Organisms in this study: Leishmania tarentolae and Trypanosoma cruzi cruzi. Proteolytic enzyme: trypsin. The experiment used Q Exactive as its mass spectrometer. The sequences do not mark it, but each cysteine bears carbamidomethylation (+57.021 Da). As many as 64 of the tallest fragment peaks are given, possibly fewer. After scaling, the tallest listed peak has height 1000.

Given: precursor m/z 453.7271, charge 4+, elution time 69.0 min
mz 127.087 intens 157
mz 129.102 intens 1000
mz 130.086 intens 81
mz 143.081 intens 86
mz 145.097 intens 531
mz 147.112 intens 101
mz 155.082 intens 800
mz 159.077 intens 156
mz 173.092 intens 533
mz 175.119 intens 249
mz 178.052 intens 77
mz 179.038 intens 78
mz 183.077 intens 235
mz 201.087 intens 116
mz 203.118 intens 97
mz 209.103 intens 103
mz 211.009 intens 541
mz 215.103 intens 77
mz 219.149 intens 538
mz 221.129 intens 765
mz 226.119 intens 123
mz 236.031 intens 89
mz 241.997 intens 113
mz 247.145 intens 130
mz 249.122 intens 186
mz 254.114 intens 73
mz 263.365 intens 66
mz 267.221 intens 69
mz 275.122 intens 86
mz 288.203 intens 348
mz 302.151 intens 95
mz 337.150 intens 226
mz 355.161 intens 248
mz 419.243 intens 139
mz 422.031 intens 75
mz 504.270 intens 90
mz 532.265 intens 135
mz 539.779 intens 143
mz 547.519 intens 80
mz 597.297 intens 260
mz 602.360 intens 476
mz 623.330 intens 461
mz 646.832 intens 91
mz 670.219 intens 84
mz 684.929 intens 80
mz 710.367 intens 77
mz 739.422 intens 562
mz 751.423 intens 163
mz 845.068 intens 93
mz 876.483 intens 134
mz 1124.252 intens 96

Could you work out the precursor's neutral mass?
A neutral mass of 1810.879 Da follows from (m/z − 1.00728) × 4.

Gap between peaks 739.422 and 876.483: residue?
The residue matching the gap of 137.061 is histidine (H), residue mass 137.059.

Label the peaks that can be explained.
175.119 [y1 +R], 288.203 [y2 +L], 602.360 [y5 +GKE], 739.422 [y6 +H], 247.145 [y6^3], 876.483 [y7 +H], 504.270 [y8^2 +M], 539.779 [y9^2 +A], 597.297 [y10^2 +D], 646.832 [y11^2 +V], 201.087 [b2 +EA], 183.077 [b2-H2O], 254.114 [b3-H2O], 355.161 [b4-H2O], 173.092 [a2]

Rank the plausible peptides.
EAATFVDAMHHGKELR (prob. 0.99)